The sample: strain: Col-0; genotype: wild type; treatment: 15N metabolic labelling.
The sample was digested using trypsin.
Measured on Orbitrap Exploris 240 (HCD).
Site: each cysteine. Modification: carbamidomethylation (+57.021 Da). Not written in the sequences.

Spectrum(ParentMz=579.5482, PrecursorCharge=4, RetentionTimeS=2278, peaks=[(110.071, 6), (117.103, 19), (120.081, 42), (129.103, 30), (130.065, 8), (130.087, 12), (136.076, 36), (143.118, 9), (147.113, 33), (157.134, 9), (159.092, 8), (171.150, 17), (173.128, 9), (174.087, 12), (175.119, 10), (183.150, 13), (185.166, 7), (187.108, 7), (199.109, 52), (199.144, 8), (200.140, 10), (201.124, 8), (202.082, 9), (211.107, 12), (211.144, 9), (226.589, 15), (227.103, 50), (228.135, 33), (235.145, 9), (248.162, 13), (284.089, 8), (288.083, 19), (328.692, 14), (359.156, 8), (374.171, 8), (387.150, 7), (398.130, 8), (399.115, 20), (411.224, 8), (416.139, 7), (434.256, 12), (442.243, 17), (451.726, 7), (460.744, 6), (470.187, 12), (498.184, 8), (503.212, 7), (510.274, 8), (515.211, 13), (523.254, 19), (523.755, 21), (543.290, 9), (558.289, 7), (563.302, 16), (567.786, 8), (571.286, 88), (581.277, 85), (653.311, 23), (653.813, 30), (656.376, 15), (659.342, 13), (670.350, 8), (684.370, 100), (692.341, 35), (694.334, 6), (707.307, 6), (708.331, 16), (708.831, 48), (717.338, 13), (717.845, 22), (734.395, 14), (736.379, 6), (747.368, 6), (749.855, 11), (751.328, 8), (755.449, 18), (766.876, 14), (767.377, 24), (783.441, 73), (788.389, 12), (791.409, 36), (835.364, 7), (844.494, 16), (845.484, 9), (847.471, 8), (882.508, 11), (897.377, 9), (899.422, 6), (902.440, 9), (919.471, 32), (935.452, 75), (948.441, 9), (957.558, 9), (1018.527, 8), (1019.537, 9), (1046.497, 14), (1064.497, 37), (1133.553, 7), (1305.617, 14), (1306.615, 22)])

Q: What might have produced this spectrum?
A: GRLDEIVVQGDDVQVEEMRK
Match confidence: 0.99

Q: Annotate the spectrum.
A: {"129.103": "y1-H2O", "130.087": "y1-NH3", "147.113": "y1", "288.083": "internal-GDD", "387.150": "internal-GDDV", "434.256": "y3", "442.243": "b4", "451.726": "y7-NH3^2", "543.290": "a5", "563.302": "y4", "571.286": "b5", "653.311": "y11^2", "653.813": "y11^2 13C", "656.376": "a6", "684.370": "b6", "692.341": "y5", "708.331": "y12-H2O^2", "708.831": "y12-NH3^2", "717.338": "y12^2", "717.845": "y12^2 13C", "755.449": "a7", "766.876": "y13^2", "767.377": "y13^2 13C", "783.441": "b7", "791.409": "y6", "882.508": "b8", "902.440": "y7-NH3", "919.471": "y7", "1305.617": "y11", "1306.615": "y11 13C"}

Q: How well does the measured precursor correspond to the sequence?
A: Against the calculated m/z of 579.5470, the error is +2.2 ppm.

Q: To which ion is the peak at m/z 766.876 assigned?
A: What appears at m/z 766.876 is y13^2, namely the last 13 residues (VQGDDVQVEEMRK), charge 2+.

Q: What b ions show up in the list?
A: b4, b5, b6, b7 and b8.